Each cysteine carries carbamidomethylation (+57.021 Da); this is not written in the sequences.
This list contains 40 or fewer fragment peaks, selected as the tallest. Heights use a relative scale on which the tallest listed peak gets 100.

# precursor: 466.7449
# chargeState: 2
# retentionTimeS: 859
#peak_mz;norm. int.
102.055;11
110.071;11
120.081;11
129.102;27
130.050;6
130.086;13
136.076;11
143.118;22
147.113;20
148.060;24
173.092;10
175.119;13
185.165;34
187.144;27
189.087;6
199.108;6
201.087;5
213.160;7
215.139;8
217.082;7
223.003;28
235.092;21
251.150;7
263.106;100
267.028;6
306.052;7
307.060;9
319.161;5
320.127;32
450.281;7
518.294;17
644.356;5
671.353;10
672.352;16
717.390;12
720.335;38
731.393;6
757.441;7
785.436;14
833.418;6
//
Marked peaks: 148.060 y1 +E, 235.092 y2 +S, 450.281 b4, 785.436 b7 +FTS, 130.050 y1-H2O, 217.082 y2-H2O, 102.055 imm. E, 110.071 imm. H, 120.081 imm. F
Plausible peptides:
#1 AKHLFTSE: weak
Observed mass: 931.475 Da

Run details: Proteins were cut into peptides with trypsin. The instrument was Orbitrap Exploris 480, and the fragmentation method was HCD.